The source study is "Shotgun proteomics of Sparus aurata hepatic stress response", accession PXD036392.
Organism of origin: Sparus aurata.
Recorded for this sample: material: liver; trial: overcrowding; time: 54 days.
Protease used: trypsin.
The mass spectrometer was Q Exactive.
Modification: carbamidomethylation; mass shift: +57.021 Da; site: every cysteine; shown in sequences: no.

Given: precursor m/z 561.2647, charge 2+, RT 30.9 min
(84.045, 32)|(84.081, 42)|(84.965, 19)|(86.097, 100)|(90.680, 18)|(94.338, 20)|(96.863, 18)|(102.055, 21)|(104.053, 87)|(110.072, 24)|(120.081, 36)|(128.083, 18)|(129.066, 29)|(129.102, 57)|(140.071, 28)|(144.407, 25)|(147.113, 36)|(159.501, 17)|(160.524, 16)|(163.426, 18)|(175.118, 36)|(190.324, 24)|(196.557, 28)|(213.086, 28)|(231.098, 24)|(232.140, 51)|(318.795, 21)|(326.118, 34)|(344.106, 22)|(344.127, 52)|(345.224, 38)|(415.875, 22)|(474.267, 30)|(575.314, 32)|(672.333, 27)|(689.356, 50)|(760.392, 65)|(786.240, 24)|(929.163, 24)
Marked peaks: 175.118 = y1; 232.140 = y2; 345.224 = y3; 474.267 = y4; 575.314 = y5; 689.356 = y6; 760.392 = y7; 231.098 = b2; 672.333 = y6-17; 213.086 = b2-18; 344.127 = b3-18; 102.055 = a1; 84.045 = imm(E-18); 86.097 = imm(L/I); 104.053 = imm(M)
Proposed peptides:
- ETMANTELGR 0.99
Mods: none; Chemical formula: C44H76N14O18S; Intensity explained: 52%; Bonds covered: 8 of 9; Neutral mass: 1120.515 Da; Order not shown by the fragments: E1-T2